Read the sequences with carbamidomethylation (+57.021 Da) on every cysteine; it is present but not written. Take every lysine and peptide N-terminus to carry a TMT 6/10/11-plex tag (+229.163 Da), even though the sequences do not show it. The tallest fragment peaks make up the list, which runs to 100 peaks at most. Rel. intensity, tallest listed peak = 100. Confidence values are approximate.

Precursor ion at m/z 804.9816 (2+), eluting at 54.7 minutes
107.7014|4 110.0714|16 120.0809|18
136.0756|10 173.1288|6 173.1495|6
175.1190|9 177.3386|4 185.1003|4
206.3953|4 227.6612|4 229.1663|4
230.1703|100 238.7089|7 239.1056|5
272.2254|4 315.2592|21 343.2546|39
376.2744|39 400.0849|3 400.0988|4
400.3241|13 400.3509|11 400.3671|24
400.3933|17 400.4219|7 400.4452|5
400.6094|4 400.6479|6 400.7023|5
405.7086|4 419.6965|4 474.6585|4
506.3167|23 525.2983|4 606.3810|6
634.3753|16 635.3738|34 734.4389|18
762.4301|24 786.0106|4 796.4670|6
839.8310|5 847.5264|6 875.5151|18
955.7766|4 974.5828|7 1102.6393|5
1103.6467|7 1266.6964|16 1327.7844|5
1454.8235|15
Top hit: IYQQLVQMK (secure)
PTMs: only the fixed ones | Elemental formula: C68[13C]8H127N15[15N]2O18S | Theoretical neutral mass: 1607.9475 Da | Precursor error: +0.7 ppm | Intensity explained: 62% | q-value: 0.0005 | Source protein: Cd209b protein (Clec4m, Q5BK08) | Location: 185-193 | Order taken from the database: none
Annotation: 376.2744 = y1, 635.3738 = y3, 734.4389 = y4, 847.5264 = y5, 1103.6467 = y7, 1266.6964 = y8, 343.2546 = b1, 506.3167 = b2, 634.3753 = b3, 762.4301 = b4, 875.5151 = b5, 974.5828 = b6, 1102.6393 = b7, 315.2592 = a1, 606.3810 = a3, 796.4670 = prec-NH3++, 136.0756 = imm Y, 230.1703 = intact tag

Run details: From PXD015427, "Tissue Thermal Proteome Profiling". The material is from Rattus norvegicus. Digestion protease: trypsin. How were the spectra acquired? On Q Exactive, using HCD.